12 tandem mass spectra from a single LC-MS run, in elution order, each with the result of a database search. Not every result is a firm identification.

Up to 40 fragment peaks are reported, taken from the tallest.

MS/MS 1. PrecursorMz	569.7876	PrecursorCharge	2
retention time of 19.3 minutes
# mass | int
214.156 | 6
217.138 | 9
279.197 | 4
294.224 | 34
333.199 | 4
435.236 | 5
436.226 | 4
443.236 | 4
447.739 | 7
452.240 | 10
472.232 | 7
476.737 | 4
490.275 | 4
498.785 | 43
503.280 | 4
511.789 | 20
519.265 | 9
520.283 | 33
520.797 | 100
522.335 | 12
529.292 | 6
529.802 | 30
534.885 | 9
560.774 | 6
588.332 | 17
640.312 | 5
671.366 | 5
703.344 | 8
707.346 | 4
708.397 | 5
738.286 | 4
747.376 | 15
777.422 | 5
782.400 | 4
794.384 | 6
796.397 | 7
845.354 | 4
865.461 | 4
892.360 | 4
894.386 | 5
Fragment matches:
* 520.80 = precursor-H3PO4++
* 294.22 = y2+
* 747.38 = b7-H3PO4+
* 522.34 = y4+
* 519.27 = b5-H3PO4+
* 560.77 = precursor-H2O++
* 708.40 = y6+
* 777.42 = y7-H3PO4+
* 845.35 = b7+
* 333.20 = b3-H3PO4+
Best match: R[+6.0201]TS[+79.9663]ADVEIR[+6.0201]
ID confidence: 0.90
Other contenders: R[+6.0201]T[+79.9663]SADVEIR[+6.0201] - 0.05
The peaks do not settle the modification site.
Mods: a heavy SILAC label on R1, phosphorylation on S3 and a heavy SILAC label on R9
Molecular formula: C30[13C]12H76N15O19P
Calculated monoisotopic mass: 1137.5582 Da
Bond coverage: 3 of 8
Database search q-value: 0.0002
Taxon: Homo sapiens
Measured neutral mass: 1137.561 Da
Order not fixed by the main ion series: R1-S3, A4-D5, V6-E7, I8-R9

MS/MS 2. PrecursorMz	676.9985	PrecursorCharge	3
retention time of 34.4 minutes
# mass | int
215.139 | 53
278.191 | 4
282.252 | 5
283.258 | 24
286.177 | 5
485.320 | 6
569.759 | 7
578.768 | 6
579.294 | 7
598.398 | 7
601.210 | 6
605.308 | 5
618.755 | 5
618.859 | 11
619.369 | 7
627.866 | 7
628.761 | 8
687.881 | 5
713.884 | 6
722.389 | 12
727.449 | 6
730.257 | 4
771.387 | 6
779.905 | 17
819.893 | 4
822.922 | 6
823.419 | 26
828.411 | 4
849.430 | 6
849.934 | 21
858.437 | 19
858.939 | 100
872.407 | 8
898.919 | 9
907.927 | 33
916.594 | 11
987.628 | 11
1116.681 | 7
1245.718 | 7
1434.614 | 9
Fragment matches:
* 858.94 = y16-H3PO4++
* 215.14 = b2+
* 907.93 = y16++
* 823.42 = y15-H3PO4++
* 283.26 = y2+
* 779.91 = y14-H3PO4++
* 722.39 = y13-H3PO4++
* 916.59 = y8+
* 987.63 = y9+
* 898.92 = y16-H2O++
* 872.41 = y15++
* 598.40 = y5+
* 1245.72 = y11+
* 1116.68 = y10+
* 727.45 = y6+
* 485.32 = y4+
* 771.39 = y13++
* 286.18 = b3+
* 687.88 = y12++
* 819.89 = y14-H2O++
Best match: TIASDS[+79.9663]EEEAGK[+4.0251]ELSDK[+4.0251]K[+4.0251]
ID confidence: 0.99
Mods: phosphorylation on S6, a SILAC label on K12, a SILAC label on K17 and a SILAC label on K18
Molecular formula: C79H122[2H]12N21O38P
Calculated monoisotopic mass: 2027.9689 Da
Bond coverage: 12 of 17
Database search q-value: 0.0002
Taxon: Homo sapiens
Measured neutral mass: 2027.974 Da
Order not fixed by the main ion series: T1-I2, S4-D5, G11-K12, S15-D16

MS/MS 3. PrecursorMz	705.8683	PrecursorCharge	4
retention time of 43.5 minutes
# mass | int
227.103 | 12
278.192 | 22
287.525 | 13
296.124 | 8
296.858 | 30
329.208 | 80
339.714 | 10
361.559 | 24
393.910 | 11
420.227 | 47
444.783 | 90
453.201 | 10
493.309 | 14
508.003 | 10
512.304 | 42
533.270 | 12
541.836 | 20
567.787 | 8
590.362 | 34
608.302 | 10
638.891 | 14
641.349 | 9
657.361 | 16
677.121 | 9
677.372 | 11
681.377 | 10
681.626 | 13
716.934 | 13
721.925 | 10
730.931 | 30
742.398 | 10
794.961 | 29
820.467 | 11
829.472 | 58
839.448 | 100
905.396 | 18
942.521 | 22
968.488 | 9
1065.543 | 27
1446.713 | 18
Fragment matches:
* 839.45 = y7+
* 444.78 = b8++
* 329.21 = b9+++
* 829.47 = b16-H3PO4++
* 420.23 = y7++
* 512.30 = y4+
* 590.36 = b11++
* 730.93 = b14++
* 296.86 = b8+++
* 794.96 = b15++
* 1065.54 = y9+
* 361.56 = b10+++
* 942.52 = b18-H3PO4++
* 278.19 = y2+
* 541.84 = b10++
* 1446.71 = y13-H3PO4+
* 638.89 = b12++
* 493.31 = b9++
* 681.63 = precursor-H3PO4++++ isotope
* 533.27 = y9++
* 227.10 = internal PE
* 393.91 = b11+++
* 339.71 = b6++
* 742.40 = y6+
* 681.38 = precursor-H3PO4++++
* 721.93 = b14-H2O++
* 968.49 = y8+
* 641.35 = y5+
* 567.79 = y10-H3PO4++
Best match: R[+6.0201]R[+6.0201]PGAQPLPPPPPSQS[+79.9663]PEPTEPHPR[+6.0201]
ID confidence: 0.99
Mods: a heavy SILAC label on R1, a heavy SILAC label on R2, phosphorylation on S16 and a heavy SILAC label on R25
Molecular formula: C102[13C]18H189N38O38P
Calculated monoisotopic mass: 2819.4366 Da
Bond coverage: 15 of 24
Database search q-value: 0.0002
Taxon: Homo sapiens
Measured neutral mass: 2819.444 Da
Order not fixed by the main ion series: R1-Q6, P7-L8, P13-S14, P22-H23, P24-R25

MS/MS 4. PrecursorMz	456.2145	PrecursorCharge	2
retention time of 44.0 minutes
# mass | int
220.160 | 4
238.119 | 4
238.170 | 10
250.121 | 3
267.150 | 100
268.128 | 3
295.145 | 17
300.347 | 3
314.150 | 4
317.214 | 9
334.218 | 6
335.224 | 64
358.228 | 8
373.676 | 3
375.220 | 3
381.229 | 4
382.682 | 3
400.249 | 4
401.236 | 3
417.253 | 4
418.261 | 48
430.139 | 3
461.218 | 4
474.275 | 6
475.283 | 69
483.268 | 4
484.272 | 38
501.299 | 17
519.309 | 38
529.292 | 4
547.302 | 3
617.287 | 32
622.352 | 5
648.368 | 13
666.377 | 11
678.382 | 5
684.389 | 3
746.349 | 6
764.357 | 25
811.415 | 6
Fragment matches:
* 267.15 = a2+
* 335.22 = y3+
* 418.26 = y4-H3PO4+
* 519.31 = y5-H3PO4+
* 617.29 = y5+
* 764.36 = y6+
* 295.15 = b2+
* 666.38 = y6-H3PO4+
* 238.17 = y2+
* 317.21 = y3-H2O+
* 746.35 = y6-H2O+
* 220.16 = y2-H2O+
* 430.14 = internal FTT[+79.9663]
* 382.68 = y6++
* 373.68 = y6-H2O++
Best match: FFTT[+79.9663]PSK[+4.0251]
ID confidence: 0.95
Mods: phosphorylation on T4 and a SILAC label on K7
Molecular formula: C40H55[2H]4N8O14P
Calculated monoisotopic mass: 910.4139 Da
Bond coverage: 4 of 6
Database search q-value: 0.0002
Taxon: Homo sapiens
Measured neutral mass: 910.414 Da
Order not fixed by the main ion series: T3-T4, S6-K7

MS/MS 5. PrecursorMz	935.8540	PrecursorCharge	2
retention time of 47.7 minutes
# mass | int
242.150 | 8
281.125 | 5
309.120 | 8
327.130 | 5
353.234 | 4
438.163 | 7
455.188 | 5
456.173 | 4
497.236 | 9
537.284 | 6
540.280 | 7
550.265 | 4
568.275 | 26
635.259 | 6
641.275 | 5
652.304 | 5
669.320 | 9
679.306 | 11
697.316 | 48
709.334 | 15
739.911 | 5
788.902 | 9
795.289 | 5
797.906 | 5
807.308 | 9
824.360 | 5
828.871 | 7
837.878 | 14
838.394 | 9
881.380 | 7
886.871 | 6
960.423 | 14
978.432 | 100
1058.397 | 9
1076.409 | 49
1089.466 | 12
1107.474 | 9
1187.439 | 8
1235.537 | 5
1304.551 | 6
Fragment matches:
* 978.43 = y10-H3PO4+
* 1076.41 = y10+
* 697.32 = b8-H3PO4+
* 568.28 = b7-H3PO4+
* 709.33 = y7-H3PO4+
* 807.31 = y7+
* 1058.40 = y10-H2O+
* 1107.47 = y11-H3PO4+
* 497.24 = b6-H3PO4+
* 1187.44 = y11-H2O+
* 242.15 = b3+
* 881.38 = y9-H3PO4+
* 537.28 = y5-H3PO4+
* 886.87 = precursor-H3PO4++
* 635.26 = y5+
* 327.13 = internal PGDG
* 652.30 = y6-H3PO4+
* 795.29 = b8+
* 1235.54 = y13-H3PO4+
* 824.36 = y8-H3PO4+
* 353.23 = y3+
Best match: AGLES[+79.9663]GAEPGDGDS[+79.9663]DTTK[+4.0251]
ID confidence: 0.90
Mods: phosphorylation on S5, phosphorylation on S14 and a SILAC label on K18
Molecular formula: C67H105[2H]4N19O39P2
Calculated monoisotopic mass: 1869.6856 Da
Bond coverage: 5 of 17
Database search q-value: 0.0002
Taxon: Homo sapiens
Measured neutral mass: 1869.693 Da
Order not fixed by the main ion series: A1-L3, E4-E8, P9-D11, G12-D13, S14-D15, T16-K18

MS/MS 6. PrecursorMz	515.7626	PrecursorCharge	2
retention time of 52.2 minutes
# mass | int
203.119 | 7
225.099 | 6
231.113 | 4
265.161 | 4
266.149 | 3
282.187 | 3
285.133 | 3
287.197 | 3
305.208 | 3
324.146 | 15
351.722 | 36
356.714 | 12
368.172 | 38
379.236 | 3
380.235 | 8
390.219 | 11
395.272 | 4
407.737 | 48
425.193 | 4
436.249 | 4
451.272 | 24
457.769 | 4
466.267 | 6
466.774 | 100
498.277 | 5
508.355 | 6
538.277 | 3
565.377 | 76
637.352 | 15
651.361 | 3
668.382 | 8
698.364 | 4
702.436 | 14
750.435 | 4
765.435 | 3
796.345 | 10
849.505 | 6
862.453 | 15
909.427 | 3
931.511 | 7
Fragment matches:
* 466.77 = precursor-H3PO4++
* 565.38 = y5+
* 368.17 = b3-H3PO4+
* 351.72 = y6++
* 702.44 = y6+
* 508.36 = y4+
* 849.51 = y7+
* 425.19 = b4-H3PO4+
* 395.27 = y3+
* 265.16 = y2-NH3+
* 231.11 = b2-H3PO4+
* 282.19 = y2+
* 285.13 = internal FH
* 651.36 = b6-H3PO4+
* 538.28 = b5-H3PO4+
Best match: T[+79.9663]FHGLLTR[+6.0201]
ID confidence: 0.99
Mods: phosphorylation on T1 and a heavy SILAC label on R8
Molecular formula: C37[13C]6H70N13O14P
Calculated monoisotopic mass: 1029.5104 Da
Bond coverage: 6 of 7
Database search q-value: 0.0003
Taxon: Homo sapiens
Measured neutral mass: 1029.511 Da
Order not fixed by the main ion series: T7-R8

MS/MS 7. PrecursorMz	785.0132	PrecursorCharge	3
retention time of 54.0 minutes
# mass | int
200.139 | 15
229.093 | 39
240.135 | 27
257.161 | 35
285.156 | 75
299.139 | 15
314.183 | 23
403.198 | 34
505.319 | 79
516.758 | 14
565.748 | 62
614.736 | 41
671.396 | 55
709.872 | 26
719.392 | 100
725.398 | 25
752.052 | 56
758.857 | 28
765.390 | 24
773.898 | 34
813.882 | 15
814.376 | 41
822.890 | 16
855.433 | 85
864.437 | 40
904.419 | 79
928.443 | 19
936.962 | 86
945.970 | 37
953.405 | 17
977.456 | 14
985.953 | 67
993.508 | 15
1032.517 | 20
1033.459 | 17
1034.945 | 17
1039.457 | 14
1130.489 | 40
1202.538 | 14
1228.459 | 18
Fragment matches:
* 505.32 = y4+
* 904.42 = y14-H3PO4++
* 285.16 = b3+
* 985.95 = y15-H3PO4++
* 671.40 = y6-H3PO4+
* 257.16 = a3+
* 758.86 = y12-H3PO4++
* 1034.95 = y15++
* 953.41 = y14++
* 822.89 = y13-H3PO4++
Best match: GNIYYQSYEHR[+6.0201]S[+79.9663]PS[+79.9663]PNIR[+6.0201]
ID confidence: 0.65
Other contenders: GNIYYQS[+79.9663]YEHR[+6.0201]SPS[+79.9663]PNIR[+6.0201] - 0.15; GNIYYQSY[+79.9663]EHR[+6.0201]SPS[+79.9663]PNIR[+6.0201] - 0.05
The peaks do not settle the modification site.
Taxon: Homo sapiens
Measured neutral mass: 2352.018 Da

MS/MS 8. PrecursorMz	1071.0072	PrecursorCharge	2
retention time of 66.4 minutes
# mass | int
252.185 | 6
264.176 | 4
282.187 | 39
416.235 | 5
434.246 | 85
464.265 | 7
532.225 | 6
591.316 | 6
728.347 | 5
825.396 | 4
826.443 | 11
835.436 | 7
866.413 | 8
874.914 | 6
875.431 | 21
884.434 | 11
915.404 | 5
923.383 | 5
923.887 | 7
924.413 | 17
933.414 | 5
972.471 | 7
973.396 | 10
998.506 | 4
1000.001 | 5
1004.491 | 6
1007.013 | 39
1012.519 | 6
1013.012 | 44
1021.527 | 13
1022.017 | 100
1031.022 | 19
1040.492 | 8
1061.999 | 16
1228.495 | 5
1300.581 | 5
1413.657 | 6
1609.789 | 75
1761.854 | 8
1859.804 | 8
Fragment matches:
* 1022.02 = precursor-H3PO4++
* 434.25 = b4-H3PO4+
* 1609.79 = y14+
* 282.19 = y2+
* 1062.00 = precursor-H2O++
* 1859.80 = b16+
* 1040.49 = y9+
* 1761.85 = b16-H3PO4+
* 972.47 = b8+
* 1413.66 = y12+
* 532.23 = b4+
* 728.35 = b6+
* 1300.58 = y11+
* 264.18 = b2+
Best match: R[+6.0201]TST[+79.9663]PVIMEGVQEETDTR[+6.0201]
ID confidence: 0.70
Other contenders: R[+6.0201]TS[+79.9663]TPVIMEGVQEETDTR[+6.0201] - 0.05
The peaks do not settle the modification site.
Measured neutral mass: 2140.000 Da

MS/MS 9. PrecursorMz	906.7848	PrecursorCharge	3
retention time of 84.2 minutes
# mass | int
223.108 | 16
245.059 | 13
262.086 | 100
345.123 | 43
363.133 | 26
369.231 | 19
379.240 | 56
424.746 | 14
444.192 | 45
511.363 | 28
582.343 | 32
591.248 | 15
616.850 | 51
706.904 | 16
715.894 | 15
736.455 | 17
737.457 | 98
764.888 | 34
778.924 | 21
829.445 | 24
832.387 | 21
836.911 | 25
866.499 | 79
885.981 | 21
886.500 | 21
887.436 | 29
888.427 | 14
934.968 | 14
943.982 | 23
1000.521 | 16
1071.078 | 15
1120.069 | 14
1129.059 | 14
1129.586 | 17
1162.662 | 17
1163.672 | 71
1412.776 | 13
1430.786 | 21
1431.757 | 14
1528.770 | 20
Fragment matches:
* 262.09 = b2+
* 737.46 = y6+
* 866.50 = y7+
* 1163.67 = y10+
* 379.24 = y3+
* 616.85 = y11-H3PO4++
* 444.19 = b4-H2O+
* 345.12 = b3-H2O+
* 764.89 = y13++
* 582.34 = y10++
* 887.44 = y16++
* 511.36 = y4+
* 363.13 = b3+
* 836.91 = y15++
* 943.98 = y17++
* 832.39 = b7+
* 1430.79 = y13-H3PO4+
* 1528.77 = y13+
* 369.23 = y6++
* 1000.52 = y18++
* 715.89 = y13-H3PO4++
* 591.25 = b5+
* 424.75 = y7-H2O++
* 1120.07 = y20-H2O++
* 1129.06 = y20++
* 934.97 = y17-H2O++
* 245.06 = b2-NH3+
Best match: NM[+15.9949]TVEQLLTGSPTS[+79.9663]PTVEPEK[+4.0251]PTR[+6.0201]
ID confidence: 0.95
Mods: oxidation on M2, phosphorylation on S14, a SILAC label on K21 and a heavy SILAC label on R24
Molecular formula: C105[13C]6H183[2H]4N30O44PS
Calculated monoisotopic mass: 2717.3228 Da
Bond coverage: 14 of 23
Taxon: Homo sapiens
Measured neutral mass: 2717.333 Da
Order not fixed by the main ion series: N1-M2, G10-S11, P12-S14, P15-V17, P19-E20, P22-R24

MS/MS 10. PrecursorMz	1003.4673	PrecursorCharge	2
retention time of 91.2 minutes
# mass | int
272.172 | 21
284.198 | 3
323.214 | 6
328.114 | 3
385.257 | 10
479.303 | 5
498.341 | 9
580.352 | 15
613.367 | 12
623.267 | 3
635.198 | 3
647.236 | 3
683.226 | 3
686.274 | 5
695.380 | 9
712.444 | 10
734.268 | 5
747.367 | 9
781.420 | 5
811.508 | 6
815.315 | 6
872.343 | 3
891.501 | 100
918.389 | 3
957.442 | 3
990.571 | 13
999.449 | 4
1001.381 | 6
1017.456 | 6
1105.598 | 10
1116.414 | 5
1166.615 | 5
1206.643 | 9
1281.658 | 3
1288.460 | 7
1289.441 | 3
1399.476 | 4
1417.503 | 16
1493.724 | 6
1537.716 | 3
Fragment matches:
* 891.50 = y9+
* 580.35 = y6+
* 990.57 = y10+
* 1105.60 = y11+
* 695.38 = y7+
* 1206.64 = y12+
* 323.21 = y3+
* 1017.46 = b10-H3PO4+
* 479.30 = y5+
* 918.39 = b9-H3PO4+
* 284.20 = b3+
Best match: GLLSDS[+79.9663]M[+15.9949]TDVPVDTGVAAR[+6.0201]
ID confidence: 0.55
Other contenders: GLLS[+79.9663]DSM[+15.9949]TDVPVDTGVAAR[+6.0201] - 0.40
The peaks do not settle the modification site.
Taxon: Homo sapiens
Measured neutral mass: 2004.920 Da

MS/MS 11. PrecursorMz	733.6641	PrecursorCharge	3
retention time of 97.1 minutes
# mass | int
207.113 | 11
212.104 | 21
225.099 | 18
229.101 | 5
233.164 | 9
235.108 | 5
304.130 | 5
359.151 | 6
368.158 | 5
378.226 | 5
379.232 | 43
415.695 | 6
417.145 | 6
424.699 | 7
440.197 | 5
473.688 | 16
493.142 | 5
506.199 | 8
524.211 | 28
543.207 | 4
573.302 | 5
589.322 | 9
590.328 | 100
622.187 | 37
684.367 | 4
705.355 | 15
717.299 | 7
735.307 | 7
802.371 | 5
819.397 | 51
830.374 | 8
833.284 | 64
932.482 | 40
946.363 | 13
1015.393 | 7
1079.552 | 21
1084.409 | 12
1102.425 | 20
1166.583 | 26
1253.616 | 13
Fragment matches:
* 590.33 = y5+
* 833.28 = b7+
* 819.40 = y7+
* 379.23 = y3+
* 932.48 = y8+
* 622.19 = b5+
* 524.21 = b5-H3PO4+
* 1166.58 = y10+
* 212.10 = internal PN
* 1079.55 = y9+
* 1102.43 = b10-H2O+
* 225.10 = b2+
* 473.69 = b8++
* 705.36 = y6+
* 946.36 = b8+
* 1253.62 = y11+
* 207.11 = internal SF-CO
* 735.31 = b7-H3PO4+
* 1015.39 = b9-H2O+
* 424.70 = b8-H3PO4++
* 417.15 = b7++
* 802.37 = y7-NH3+
* 440.20 = internal PNPM
* 235.11 = internal SF
* 573.30 = y5-NH3+
* 368.16 = b7-H3PO4++
* 229.10 = internal PM
* 493.14 = b4+
Best match: SHS[+79.9663]TEPNLSSFLNDPNPMK[+4.0251]
ID confidence: 0.80
Other contenders: SHST[+79.9663]EPNLSSFLNDPNPMK[+4.0251] - 0.20
The peaks do not settle the modification site.
Taxon: Homo sapiens
Measured neutral mass: 2197.970 Da

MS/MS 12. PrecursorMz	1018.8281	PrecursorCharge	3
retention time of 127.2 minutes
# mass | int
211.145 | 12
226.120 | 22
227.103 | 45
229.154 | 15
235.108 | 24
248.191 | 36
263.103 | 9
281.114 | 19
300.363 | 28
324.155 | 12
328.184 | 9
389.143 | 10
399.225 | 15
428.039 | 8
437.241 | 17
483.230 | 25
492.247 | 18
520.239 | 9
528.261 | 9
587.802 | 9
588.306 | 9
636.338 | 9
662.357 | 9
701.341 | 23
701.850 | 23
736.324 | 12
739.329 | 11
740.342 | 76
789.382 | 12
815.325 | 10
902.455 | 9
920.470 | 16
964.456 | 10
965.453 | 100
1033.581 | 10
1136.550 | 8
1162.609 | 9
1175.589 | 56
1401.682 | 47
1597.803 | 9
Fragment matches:
* 965.45 = y8+
* 740.34 = y6+
* 1175.59 = y10+
* 1401.68 = y12+
* 227.10 = internal PE
* 483.23 = y8++
* 235.11 = a2+
* 701.34 = y12++
* 226.12 = internal PQ
* 492.25 = a5+
* 437.24 = internal PEPL
* 920.47 = b9+
* 211.15 = internal PL
* 324.16 = internal PEP
* 789.38 = b8-H2O+
* 389.14 = b4-H2O+
* 263.10 = b2+
* 1162.61 = b11+
* 588.31 = y10++
* 1597.80 = y14+
* 662.36 = internal PEPLPQ
* 528.26 = y4+
* 520.24 = b5+
* 902.46 = b9-H2O+
Best match: DFSGLSSLLLEQS[+79.9663]PVPEPLPQPDFDDK[+4.0251]
ID confidence: 0.90
Mods: phosphorylation on S13 and a SILAC label on K27
Molecular formula: C134H201[2H]4N30O49P
Calculated monoisotopic mass: 3053.4460 Da
Bond coverage: 10 of 26
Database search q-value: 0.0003
Taxon: Homo sapiens
Measured neutral mass: 3053.462 Da
Order not fixed by the main ion series: D1-F2, S3-L5, S6-L9, L10-E11, Q12-S13, P14-V15, P16-E17, P18-L19, P20-Q21, P22-D23, F24-K27

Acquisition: The sample material stems from Homo sapiens. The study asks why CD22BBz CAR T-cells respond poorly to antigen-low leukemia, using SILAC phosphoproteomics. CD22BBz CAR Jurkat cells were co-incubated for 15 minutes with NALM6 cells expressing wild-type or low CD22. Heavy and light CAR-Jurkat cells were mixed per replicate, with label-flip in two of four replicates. Cleavage enzyme: trypsin. Peptides were fragmented with HCD and the spectra were recorded on Q Exactive HF-X.